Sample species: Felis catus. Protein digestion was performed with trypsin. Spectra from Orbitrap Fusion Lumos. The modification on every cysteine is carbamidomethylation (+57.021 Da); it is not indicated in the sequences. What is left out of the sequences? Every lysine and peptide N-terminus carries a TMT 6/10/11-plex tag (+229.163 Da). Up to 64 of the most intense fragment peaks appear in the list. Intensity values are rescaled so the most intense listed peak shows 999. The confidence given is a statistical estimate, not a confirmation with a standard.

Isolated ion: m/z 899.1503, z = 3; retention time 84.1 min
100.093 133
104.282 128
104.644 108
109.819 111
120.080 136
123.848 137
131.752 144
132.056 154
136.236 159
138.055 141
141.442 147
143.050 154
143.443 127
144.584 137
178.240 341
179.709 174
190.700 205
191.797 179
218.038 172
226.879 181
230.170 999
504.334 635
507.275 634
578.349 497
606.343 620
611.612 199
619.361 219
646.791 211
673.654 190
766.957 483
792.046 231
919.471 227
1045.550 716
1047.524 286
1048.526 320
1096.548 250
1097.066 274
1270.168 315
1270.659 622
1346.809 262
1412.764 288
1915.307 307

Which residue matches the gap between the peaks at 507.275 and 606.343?
The gap comes to 99.068. The residue that fits is valine (V), residue mass 99.068.

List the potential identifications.
  YNVPTDEDSVLEKQDQK (prob. 0.99)

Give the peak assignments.
ion	m/z
intact tag	230.170
y(14) 2+	1045.550
y(2)	504.334
b(2)	507.275
b(3)	606.343
a(3)	578.349
y(9) 2+	766.957
b(7)	1048.526
y(7)	1346.809
b(15) 2+	1096.548
b(6)	919.471
y(3)	619.361

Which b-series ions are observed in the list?
b2, b3, b6, b7 and b15.

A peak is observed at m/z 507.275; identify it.
m/z 507.275 is assigned as b(2), that is, the first 2 residues (YN), charge 1+.

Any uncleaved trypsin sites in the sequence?
The missed-cleavage count is 1, with no cut after K13.